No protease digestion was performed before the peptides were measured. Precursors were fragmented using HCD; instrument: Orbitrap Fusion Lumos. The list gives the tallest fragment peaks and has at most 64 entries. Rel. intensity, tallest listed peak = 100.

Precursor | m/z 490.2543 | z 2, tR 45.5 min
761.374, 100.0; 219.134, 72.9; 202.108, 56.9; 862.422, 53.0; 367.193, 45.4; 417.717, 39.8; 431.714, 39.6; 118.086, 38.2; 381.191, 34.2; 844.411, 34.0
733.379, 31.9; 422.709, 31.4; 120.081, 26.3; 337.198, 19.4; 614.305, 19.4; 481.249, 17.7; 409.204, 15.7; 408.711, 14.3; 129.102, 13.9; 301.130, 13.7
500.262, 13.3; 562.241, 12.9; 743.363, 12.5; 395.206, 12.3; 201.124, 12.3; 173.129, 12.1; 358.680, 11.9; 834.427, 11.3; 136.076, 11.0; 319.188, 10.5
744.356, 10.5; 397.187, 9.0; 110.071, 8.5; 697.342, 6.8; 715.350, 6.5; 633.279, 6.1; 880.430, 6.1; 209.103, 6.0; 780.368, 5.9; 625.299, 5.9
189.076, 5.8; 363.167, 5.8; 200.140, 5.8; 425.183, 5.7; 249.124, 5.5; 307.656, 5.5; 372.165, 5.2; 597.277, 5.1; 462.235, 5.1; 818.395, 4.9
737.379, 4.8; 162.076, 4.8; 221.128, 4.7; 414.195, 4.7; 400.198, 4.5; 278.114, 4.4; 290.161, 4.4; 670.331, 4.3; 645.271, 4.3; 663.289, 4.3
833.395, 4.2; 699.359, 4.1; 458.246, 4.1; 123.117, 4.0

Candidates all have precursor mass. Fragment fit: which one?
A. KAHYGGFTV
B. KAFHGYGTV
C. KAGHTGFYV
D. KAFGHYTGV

A

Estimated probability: 0.99
Peak identities:
118.086 y1
219.134 y2
780.368 y7
200.140 b2
337.198 b3
500.262 b4
614.305 b6
307.656 b6++
761.374 b7
381.191 b7++
862.422 b8
431.714 b8++
201.124 y2-H2O
462.235 y5-H2O
625.299 y6-H2O
833.395 y8-H2O
319.188 b3-H2O
597.277 b6-NH3
743.363 b7-H2O
844.411 b8-H2O
422.709 b8-H2O++
733.379 a7
834.427 a8
481.249 precursor-H2O++
209.103 internal-AH
221.128 internal-FT-CO
249.124 internal-FT
278.114 internal-YGG
301.130 internal-HY
363.167 internal-GGFT
372.165 internal-AHY
425.183 internal-YGGF
110.071 Imm-H
120.081 Imm-F
136.076 Imm-Y